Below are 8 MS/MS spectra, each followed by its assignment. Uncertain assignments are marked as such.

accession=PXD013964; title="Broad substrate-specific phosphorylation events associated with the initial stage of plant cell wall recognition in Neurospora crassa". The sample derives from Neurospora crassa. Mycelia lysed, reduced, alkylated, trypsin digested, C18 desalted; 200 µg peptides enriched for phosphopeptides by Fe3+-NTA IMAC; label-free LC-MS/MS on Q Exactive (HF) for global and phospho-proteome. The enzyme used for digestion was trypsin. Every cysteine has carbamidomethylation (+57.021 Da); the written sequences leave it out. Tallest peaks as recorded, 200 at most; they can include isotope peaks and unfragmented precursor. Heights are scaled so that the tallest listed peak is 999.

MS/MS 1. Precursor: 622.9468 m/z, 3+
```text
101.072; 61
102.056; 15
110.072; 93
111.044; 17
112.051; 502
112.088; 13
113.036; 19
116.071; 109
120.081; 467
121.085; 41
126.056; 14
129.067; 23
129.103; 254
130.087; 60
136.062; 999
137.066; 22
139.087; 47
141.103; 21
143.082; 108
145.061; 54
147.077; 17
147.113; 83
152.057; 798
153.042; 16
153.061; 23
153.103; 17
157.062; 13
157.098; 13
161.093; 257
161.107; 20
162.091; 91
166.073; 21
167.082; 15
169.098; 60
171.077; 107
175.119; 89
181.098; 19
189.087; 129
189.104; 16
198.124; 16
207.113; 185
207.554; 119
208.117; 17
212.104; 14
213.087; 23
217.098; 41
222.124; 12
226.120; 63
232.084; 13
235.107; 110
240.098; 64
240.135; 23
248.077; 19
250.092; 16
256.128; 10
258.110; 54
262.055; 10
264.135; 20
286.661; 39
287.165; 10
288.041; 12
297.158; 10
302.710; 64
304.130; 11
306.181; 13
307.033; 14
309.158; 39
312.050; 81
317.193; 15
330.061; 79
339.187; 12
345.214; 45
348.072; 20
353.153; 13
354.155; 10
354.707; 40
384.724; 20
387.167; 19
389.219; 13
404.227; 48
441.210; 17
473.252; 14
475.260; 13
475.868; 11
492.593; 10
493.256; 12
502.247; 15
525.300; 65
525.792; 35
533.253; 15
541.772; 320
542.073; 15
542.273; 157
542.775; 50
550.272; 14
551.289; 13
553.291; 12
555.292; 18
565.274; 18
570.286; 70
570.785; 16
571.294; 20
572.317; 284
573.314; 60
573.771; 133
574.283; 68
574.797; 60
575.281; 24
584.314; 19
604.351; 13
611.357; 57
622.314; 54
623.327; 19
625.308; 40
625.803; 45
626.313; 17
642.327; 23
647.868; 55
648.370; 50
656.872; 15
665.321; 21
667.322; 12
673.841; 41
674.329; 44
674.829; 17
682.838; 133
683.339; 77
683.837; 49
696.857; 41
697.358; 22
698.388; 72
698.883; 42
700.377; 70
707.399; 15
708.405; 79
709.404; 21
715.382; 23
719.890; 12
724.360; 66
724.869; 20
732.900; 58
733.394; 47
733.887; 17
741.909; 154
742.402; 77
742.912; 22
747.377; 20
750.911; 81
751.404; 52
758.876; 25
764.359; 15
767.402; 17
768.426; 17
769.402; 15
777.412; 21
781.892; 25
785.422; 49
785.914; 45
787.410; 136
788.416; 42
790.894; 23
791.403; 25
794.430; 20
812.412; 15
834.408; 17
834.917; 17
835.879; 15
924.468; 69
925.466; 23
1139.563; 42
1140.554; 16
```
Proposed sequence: FSST[Phospho]PQSQHSQPASAAR
How sure: fairly high
Precursor mass error: +6.9 ppm; Bonds covered: 11 of 16
What each peak is: 120.081 imm F | 572.317 y6 | 207.113 a2 | 787.410 y8 | 682.838 y13^2 | 235.107 b2 | 110.072 imm H | 175.119 y1 | 683.339 y13^2+i | 700.377 y7 | 570.286 y11^2 | 924.468 y9 | 724.360 y14-98^2 | 101.072 imm Q | 683.837 y13^2+2i | 404.227 y4 | 625.803 y12-17^2 | 674.329 y13-17^2 | 1139.563 y11 | 788.416 y8+i | 673.841 y13-18^2 | 217.098 b2-18 | 121.085 imm F+i | 625.308 y12-18^2 | 286.661 y6^2 | 925.466 y9+i | 555.292 y6-17 | 441.210 internal PQSQ | 208.117 a2+i | 674.829 y13-17^2+i | 570.785 y11^2+i | 317.193 y3 | 769.402 y8-18 | 475.260 y5 | 112.088 imm R-17 | 304.130 b3-18 | 256.128 internal PAS | 297.158 internal QPA | 287.165 y6^2+i

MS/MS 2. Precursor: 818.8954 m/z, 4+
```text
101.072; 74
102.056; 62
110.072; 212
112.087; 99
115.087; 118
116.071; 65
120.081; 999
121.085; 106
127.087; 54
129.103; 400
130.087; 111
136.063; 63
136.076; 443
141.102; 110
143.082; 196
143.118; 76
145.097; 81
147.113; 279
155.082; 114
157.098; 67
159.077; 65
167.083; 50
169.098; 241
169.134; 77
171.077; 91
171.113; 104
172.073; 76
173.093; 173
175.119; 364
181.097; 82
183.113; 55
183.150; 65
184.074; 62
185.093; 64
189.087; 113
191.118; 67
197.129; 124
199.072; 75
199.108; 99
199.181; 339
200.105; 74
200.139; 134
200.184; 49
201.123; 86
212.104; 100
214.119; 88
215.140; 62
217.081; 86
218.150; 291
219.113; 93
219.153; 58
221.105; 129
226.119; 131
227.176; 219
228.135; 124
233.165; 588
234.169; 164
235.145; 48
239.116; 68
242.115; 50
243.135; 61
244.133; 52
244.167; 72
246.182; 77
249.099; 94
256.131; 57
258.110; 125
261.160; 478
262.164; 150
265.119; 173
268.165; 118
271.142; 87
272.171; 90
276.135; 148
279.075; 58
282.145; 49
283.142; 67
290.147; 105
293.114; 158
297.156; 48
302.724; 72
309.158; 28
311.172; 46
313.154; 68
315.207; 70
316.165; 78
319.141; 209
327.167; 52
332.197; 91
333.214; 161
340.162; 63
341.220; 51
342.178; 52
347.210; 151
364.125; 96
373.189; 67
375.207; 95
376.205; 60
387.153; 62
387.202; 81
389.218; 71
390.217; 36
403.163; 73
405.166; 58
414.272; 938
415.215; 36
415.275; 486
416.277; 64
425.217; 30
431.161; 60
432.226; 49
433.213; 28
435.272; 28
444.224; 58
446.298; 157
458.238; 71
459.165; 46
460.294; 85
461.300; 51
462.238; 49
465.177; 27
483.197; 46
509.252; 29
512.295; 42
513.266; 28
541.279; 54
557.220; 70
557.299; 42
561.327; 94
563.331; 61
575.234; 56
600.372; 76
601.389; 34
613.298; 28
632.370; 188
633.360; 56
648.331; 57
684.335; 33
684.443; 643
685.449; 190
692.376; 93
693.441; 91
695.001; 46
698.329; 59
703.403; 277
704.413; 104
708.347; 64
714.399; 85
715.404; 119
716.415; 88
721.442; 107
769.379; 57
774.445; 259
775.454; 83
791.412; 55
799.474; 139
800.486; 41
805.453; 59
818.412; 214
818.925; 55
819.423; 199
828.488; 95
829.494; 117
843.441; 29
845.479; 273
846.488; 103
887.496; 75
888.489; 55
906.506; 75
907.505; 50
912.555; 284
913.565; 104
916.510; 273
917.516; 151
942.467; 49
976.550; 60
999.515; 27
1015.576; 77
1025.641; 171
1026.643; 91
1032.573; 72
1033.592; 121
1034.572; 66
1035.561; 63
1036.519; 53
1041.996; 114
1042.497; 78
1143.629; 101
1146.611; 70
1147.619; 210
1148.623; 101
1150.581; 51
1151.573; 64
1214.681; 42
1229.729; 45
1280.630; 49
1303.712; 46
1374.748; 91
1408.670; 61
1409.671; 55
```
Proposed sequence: STSEST[Phospho]PTPTTPAFAATATSAAGAVAAAAADLSVK
How sure: very low
Competing matches: STSESTPT[Phospho]PTTPAFAATATSAAGAVAAAAADLSVK (very low); STSESTPTPTT[Phospho]PAFAATATSAAGAVAAAAADLSVK (very low); STS[Phospho]ESTPTPTTPAFAATATSAAGAVAAAAADLSVK (very low)
Same sequence; the site is what is uncertain.
What each peak is for the first candidate: 120.081 imm F | 129.103 y1-18 | 147.113 y1 | 703.403 y7 | 916.510 y10 | 845.479 y9 | 774.445 y8 | 632.370 y6 | 333.214 y3 | 446.298 y4 | 917.516 y10+i | 258.110 b3-18 | 228.135 internal GAV | 189.087 b2 | 130.087 y1-17 | 121.085 imm F+i | 846.488 y9+i | 1143.629 y13 | 561.327 y5 | 171.077 b2-18 | 214.119 internal AAA | 271.142 internal AAGA | 775.454 y8+i | 387.202 internal PAFA | 316.165 internal PAF | 1015.576 y11 | 246.182 y2 | 200.105 internal AAG | 458.238 internal PAFAA | 315.207 y3-18 | 387.153 b4-18 | 102.056 imm E | 215.140 y4-17^2 | 405.166 b4 | 575.234 b6-98 | 1214.681 y14

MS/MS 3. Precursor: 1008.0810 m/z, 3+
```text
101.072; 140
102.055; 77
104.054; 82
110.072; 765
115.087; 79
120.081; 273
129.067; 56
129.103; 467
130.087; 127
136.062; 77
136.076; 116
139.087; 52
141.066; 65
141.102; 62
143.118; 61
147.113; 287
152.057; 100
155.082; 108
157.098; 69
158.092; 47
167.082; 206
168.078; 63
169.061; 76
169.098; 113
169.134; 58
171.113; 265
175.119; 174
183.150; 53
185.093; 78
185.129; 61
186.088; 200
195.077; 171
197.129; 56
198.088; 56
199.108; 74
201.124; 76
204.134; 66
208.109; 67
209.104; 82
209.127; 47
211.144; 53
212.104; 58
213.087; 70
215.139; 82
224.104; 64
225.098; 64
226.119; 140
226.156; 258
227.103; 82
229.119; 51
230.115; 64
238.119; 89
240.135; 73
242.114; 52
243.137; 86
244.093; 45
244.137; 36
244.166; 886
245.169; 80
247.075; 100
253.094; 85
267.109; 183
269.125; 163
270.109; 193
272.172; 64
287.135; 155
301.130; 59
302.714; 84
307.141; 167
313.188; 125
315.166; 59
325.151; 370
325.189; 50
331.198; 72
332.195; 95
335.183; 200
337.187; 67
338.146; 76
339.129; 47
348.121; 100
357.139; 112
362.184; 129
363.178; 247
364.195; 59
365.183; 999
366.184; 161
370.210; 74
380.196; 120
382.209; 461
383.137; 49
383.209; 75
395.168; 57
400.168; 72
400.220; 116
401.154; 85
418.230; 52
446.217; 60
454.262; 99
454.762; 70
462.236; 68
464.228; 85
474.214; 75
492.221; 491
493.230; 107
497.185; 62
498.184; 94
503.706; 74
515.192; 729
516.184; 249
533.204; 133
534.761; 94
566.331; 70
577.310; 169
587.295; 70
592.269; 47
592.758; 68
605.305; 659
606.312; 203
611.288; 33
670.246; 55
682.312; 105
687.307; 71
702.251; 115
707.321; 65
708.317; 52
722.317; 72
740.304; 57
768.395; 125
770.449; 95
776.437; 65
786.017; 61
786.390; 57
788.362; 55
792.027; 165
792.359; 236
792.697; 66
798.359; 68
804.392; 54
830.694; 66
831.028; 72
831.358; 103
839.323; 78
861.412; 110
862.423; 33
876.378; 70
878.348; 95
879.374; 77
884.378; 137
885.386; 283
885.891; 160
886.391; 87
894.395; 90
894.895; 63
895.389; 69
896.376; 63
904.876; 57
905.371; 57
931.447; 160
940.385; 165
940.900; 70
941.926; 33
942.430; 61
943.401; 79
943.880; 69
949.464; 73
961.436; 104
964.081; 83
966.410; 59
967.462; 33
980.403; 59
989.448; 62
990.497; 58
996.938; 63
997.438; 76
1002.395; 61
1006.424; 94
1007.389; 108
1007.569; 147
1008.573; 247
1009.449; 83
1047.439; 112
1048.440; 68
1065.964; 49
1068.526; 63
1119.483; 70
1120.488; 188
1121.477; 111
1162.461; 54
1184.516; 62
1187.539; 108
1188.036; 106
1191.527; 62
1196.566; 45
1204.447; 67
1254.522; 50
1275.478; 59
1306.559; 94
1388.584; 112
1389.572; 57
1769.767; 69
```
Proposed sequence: QGTMDPGAHELPGSDTEDHYSDAISS[Phospho]PK
How sure: low
Competing matches: QGTMDPGAHELPGSDTEDHYSDAIS[Phospho]SPK (low)
Same sequence; the site is what is uncertain.
What each peak is for the first candidate: 244.166 y2 | 110.072 imm H | 515.192 b5-18 | 605.305 internal PGAHEL | 492.221 internal PGAHE | 129.103 y1-18 | 147.113 y1 | 226.156 y2-18 | 363.178 internal PGAH | 606.312 internal PGAHEL+i | 186.088 b2 | 270.109 b3-17 | 269.125 b3-18 | 287.135 b3 | 101.072 a1 | 226.119 internal PGA | 884.378 y8 | 533.204 b5 | 362.184 internal HEL-18 | 130.087 y1-17 | 313.188 y3-98 | 380.196 internal HEL | 400.220 y4-98 | 136.076 imm Y | 357.139 internal PGSD | 1047.439 y9 | 682.312 y6 | 348.121 internal TMD | 878.348 b9-17 | 1306.559 b25^2 | 894.395 y17-98^2 | 401.154 b4-17 | 104.054 imm M | 245.169 y2+i | 102.055 imm E | 169.061 b2-17 | 338.146 internal AHE | 503.706 b10-18^2 | 949.464 y9-98 | 400.168 b4-18 | 1119.483 b11-18 | 157.098 y3-98^2 | 895.389 y17-98^2+2i | 592.758 y10^2 | 1048.440 y9+i | 224.104 internal PGS-18 | 168.078 b2-18 | 894.895 y17-98^2+i | 395.168 internal GAHE | 740.304 b8-18 | 670.246 b7-17 | 1162.461 b22-17^2 | 242.114 internal PGS | 1254.522 b24-17^2 | 158.092 a2 | 611.288 y5

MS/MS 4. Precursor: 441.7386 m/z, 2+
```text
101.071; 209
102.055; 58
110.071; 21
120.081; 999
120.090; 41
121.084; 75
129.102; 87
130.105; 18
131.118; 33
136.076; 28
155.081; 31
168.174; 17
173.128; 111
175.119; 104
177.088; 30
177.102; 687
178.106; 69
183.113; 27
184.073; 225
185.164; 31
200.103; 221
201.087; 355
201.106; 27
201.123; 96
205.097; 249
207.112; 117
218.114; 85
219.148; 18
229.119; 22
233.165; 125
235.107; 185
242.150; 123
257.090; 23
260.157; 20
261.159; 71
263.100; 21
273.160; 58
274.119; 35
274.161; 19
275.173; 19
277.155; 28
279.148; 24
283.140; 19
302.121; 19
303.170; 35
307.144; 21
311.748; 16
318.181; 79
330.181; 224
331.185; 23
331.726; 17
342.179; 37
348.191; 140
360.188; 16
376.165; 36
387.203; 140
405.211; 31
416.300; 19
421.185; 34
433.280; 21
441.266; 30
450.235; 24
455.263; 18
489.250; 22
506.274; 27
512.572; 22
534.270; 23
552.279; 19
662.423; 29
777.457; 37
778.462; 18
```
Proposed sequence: GFLSFLQA
How sure: medium
What each peak is: 120.081 imm F | 177.102 a2 | 201.087 y2-17 | 205.097 b2 | 330.181 internal FLS-18 | 200.103 y2-18 | 101.071 imm Q | 235.107 internal SF | 387.203 b4-18 | 348.191 internal FLS | 233.165 internal FL-28 | 242.150 internal LQ | 207.112 internal SF-28 | 173.128 internal LS-28 | 201.123 internal LS | 218.114 y2 | 318.181 b3 | 121.084 imm F+i | 261.159 internal FL | 178.106 a2+i | 405.211 b4 | 183.113 internal LS-18 | 201.106 y2-18+i | 331.185 internal FLS-18+i | 534.270 b5-18 | 552.279 b5

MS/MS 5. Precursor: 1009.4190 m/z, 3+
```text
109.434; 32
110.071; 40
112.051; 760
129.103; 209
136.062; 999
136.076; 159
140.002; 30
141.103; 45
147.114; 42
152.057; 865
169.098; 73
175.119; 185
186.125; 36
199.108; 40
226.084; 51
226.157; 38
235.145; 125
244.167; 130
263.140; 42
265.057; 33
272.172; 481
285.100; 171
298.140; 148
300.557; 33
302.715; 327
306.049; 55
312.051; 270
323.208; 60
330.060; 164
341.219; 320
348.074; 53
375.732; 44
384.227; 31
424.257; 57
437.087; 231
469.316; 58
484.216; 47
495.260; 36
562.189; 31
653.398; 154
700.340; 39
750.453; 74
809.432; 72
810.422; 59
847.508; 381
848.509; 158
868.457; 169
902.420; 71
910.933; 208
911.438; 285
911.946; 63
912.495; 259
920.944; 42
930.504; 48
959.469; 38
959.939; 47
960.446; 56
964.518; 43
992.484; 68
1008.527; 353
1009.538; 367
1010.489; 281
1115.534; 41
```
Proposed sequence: unknown

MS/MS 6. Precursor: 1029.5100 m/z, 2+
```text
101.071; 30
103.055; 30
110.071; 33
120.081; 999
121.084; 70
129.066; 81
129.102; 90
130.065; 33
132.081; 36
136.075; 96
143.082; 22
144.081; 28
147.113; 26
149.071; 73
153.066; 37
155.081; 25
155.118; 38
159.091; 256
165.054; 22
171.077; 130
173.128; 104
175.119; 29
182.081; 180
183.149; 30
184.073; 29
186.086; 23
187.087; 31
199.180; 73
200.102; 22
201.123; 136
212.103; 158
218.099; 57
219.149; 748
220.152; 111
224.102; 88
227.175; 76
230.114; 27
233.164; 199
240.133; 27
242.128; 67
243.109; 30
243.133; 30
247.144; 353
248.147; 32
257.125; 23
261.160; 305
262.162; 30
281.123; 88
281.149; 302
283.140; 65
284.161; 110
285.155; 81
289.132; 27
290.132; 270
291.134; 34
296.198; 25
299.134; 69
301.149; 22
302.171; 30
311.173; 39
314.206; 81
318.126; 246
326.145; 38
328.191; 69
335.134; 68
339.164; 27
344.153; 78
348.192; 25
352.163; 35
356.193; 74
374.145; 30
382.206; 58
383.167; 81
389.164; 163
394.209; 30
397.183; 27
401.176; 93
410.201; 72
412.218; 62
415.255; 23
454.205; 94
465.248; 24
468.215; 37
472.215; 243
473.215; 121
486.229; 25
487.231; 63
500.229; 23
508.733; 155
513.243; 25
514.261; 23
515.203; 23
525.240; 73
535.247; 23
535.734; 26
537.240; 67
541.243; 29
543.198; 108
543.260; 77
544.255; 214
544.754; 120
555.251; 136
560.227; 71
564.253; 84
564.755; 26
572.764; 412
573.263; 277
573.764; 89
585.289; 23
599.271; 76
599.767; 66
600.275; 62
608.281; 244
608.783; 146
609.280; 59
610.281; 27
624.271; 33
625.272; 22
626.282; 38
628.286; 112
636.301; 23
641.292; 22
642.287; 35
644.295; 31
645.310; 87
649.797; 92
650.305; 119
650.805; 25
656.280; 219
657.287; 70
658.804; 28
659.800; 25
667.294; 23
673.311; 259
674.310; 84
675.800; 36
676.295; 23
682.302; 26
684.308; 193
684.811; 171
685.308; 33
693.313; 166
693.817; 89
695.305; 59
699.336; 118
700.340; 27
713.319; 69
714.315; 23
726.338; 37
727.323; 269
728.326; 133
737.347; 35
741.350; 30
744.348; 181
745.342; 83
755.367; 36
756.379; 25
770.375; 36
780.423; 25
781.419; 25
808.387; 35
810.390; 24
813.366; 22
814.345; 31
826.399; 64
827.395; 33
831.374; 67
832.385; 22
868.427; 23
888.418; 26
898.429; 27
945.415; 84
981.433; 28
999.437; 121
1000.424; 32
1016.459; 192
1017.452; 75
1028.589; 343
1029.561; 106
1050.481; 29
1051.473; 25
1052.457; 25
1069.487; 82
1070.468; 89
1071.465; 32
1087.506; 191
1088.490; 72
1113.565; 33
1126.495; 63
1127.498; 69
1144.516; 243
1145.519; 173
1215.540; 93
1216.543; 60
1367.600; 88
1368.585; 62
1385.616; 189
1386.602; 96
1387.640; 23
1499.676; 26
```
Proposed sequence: none found

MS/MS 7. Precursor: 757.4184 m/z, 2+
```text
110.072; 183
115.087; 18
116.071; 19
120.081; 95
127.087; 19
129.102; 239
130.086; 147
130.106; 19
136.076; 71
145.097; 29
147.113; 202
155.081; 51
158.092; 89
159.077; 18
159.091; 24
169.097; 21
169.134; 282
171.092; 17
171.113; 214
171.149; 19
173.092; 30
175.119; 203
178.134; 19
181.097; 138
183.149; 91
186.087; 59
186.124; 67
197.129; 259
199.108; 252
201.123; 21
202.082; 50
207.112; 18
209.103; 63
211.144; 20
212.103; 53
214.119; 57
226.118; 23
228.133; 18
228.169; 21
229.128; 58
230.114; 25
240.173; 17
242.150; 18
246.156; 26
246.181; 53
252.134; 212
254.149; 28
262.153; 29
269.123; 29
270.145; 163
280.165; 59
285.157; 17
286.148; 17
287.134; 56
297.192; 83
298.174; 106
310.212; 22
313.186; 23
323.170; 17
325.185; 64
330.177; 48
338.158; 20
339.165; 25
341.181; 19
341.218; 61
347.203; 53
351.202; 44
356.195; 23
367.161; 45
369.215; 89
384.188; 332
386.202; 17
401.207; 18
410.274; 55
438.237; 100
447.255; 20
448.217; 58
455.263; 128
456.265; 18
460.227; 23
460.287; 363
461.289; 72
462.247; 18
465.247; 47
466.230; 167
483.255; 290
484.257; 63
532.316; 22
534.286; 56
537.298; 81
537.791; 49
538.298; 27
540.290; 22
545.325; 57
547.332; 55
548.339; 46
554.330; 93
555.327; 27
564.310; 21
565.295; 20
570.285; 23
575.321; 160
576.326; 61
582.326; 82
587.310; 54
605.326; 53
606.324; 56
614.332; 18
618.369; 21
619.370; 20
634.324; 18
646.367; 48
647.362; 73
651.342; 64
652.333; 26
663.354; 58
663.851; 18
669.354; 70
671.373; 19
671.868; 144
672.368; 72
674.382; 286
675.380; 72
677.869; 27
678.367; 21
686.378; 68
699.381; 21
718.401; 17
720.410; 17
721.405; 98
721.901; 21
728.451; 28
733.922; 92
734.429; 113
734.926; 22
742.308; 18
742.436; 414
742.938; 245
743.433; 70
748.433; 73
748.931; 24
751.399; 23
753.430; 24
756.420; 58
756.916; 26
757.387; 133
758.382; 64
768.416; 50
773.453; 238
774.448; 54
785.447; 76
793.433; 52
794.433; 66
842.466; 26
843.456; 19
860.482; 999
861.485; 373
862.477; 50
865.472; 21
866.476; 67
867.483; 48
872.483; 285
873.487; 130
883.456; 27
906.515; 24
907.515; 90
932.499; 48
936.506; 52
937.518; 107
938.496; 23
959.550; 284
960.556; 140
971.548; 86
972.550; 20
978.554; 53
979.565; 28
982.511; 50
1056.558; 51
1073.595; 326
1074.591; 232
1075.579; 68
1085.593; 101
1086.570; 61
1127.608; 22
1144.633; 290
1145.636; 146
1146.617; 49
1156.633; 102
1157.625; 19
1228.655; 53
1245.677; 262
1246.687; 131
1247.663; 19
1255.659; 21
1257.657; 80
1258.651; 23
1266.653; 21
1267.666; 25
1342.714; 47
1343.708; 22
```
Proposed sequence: no reliable match

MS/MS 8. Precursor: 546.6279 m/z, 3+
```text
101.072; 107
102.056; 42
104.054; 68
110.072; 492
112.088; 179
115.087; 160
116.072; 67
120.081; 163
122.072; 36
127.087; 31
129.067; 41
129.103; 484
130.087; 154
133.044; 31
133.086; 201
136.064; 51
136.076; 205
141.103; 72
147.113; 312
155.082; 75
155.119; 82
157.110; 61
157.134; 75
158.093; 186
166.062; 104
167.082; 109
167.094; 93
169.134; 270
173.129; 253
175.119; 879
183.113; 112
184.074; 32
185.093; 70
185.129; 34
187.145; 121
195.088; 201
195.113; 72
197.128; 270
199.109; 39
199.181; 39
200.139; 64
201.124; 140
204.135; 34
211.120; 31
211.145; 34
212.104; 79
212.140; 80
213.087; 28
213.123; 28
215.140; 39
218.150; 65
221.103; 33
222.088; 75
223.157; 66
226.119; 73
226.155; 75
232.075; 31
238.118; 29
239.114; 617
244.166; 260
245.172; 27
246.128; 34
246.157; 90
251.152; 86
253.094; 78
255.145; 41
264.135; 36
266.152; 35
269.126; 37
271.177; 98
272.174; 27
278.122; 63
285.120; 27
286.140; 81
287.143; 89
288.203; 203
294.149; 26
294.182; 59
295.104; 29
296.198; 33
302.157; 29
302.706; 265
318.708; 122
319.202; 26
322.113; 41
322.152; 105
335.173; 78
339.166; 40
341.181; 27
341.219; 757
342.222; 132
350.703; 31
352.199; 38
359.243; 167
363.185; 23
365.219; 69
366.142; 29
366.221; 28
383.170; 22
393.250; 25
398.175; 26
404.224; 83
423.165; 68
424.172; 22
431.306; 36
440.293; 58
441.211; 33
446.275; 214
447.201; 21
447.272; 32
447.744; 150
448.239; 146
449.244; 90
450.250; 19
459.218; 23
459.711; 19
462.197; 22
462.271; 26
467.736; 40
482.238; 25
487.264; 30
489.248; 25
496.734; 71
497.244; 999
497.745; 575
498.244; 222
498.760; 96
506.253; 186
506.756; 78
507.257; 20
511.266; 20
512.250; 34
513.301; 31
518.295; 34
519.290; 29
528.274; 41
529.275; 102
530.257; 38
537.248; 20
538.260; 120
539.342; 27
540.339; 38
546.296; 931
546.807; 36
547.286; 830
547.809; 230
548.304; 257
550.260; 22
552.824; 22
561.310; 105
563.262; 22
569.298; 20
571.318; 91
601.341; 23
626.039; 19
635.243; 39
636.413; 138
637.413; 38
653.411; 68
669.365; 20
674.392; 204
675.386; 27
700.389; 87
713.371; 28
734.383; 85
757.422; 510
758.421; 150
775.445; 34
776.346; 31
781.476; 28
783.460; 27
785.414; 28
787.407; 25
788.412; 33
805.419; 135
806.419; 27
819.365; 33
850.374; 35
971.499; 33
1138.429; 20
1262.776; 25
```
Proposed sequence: no peptide assigned